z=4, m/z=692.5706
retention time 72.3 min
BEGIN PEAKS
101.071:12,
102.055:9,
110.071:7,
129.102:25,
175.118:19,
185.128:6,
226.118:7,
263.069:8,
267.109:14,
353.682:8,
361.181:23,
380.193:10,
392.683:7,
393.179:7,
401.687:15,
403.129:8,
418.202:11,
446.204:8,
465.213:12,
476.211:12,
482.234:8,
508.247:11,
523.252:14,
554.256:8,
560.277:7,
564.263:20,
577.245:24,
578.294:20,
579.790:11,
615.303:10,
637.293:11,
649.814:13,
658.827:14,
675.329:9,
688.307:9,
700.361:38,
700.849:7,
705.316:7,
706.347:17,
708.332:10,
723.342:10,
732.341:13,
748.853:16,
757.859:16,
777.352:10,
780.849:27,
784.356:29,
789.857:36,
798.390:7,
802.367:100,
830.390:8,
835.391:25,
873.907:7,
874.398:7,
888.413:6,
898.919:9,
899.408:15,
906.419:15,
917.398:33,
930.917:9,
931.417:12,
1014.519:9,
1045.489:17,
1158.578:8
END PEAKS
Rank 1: TPHEIQEAN[-17.0265]SVDM[+15.9949]SALKDPQTDADR
Certainty: unlikely
Neutral mass: 2766.253 Da
Ions assigned: imm Q 101.071 | imm E 102.055 | imm H 110.071 | y1 175.118 | internal AL 185.128 | internal PQ 226.118 | internal DM[+15.9949] 263.069 | internal HE 267.109 | b6²⁺ 353.682 | y3 361.181 | internal HEI 380.193 | y7-H2O²⁺ 392.683 | y7-NH3²⁺ 393.179 | y7²⁺ 401.687 | b7²⁺ 418.202 | b4 465.213 | y4 476.211 | internal HEIQ 508.247 | y9²⁺ 523.252 | b5-H2O 560.277 | b5 578.294 | y10²⁺ 579.790 | y11²⁺ 615.303 | y12-H2O²⁺ 649.814 | y12²⁺ 658.827 | b19³⁺ 688.307 | y6 705.316 | b6 706.347 | y13-H2O²⁺ 723.342 | y13²⁺ 732.341 | y14-CH4SO²⁺ 757.859 | y14-H2O²⁺ 780.849 | y7-H2O 784.356 | y14²⁺ 789.857 | y7 802.367 | y15-H2O²⁺ 830.390 | b7 835.391 | y16-H2O²⁺ 873.907 | y16-NH3²⁺ 874.398 | b8-H2O 888.413 | b8 906.419 | y8 917.398 | y17²⁺ 931.417 | y9 1045.489 | y10 1158.578

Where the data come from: This sample is of Saccharomyces cerevisiae origin. The protease used was trypsin. Measured on Orbitrap Exploris 480.